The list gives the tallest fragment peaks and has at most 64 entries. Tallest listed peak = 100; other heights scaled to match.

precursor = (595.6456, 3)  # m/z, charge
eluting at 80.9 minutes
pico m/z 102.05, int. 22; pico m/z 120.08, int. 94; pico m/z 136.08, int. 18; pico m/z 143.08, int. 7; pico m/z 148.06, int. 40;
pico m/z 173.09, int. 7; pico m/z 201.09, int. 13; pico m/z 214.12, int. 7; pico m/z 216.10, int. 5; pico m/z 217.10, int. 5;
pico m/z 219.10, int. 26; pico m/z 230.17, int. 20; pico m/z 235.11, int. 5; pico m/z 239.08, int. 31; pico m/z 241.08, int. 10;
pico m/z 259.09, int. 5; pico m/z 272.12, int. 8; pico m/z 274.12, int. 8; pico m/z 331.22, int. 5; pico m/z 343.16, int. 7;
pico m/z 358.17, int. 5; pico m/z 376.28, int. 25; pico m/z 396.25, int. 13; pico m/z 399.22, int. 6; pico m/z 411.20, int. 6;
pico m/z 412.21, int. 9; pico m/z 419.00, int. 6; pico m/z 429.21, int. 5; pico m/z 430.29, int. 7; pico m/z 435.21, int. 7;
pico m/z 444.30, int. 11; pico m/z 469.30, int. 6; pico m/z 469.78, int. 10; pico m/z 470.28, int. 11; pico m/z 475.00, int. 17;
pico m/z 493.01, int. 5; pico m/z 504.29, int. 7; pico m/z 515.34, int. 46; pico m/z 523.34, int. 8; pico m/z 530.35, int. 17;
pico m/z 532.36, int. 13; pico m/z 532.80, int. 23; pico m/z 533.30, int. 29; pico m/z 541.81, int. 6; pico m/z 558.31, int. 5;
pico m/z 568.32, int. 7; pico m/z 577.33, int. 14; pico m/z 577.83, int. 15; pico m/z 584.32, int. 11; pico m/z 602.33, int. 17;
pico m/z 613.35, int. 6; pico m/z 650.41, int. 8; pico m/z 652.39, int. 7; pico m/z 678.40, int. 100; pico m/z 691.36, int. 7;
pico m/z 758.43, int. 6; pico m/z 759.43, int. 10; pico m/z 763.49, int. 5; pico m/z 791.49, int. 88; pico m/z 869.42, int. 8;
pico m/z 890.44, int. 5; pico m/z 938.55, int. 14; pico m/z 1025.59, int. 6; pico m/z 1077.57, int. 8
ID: (tmt)-TLAYLFSGAAAAAEAE, almost certain, 99%
Error: -2.5 ppm
Matched intensity: 56%
Backbone bonds with an ion: 9 of 15
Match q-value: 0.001
Cleavage: one end was not made by the enzyme
Order not shown by the fragments: G8-E14
Assignments: E immonium = 102.05, F immonium = 120.08, Y immonium = 136.08, AA internal = 143.08, y1 = 148.06, y2-H2O = 201.09, AAA internal = 214.12, SGA internal = 216.10, y2 = 219.10, intact tag = 230.17, AY internal = 235.11, AAE internal = 272.12, b1 = 331.22, AAAE internal = 343.16, b2 = 444.30, b3 = 515.34, a4 = 650.41, b4 = 678.40, a5 = 763.49, b5 = 791.49, b6 = 938.55, b7 = 1025.59

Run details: This sample is of Mus musculus origin. The sample: strain: C57BL/6J; material: quadriceps muscle; extract: TiO2 phosphopeptide enrichment (acetyl-lysine flow-through); sex: female; mixed groups: young, aged, aged + Corylin, pooled reference. Digestion protease: trypsin. The data come from Orbitrap Fusion Lumos.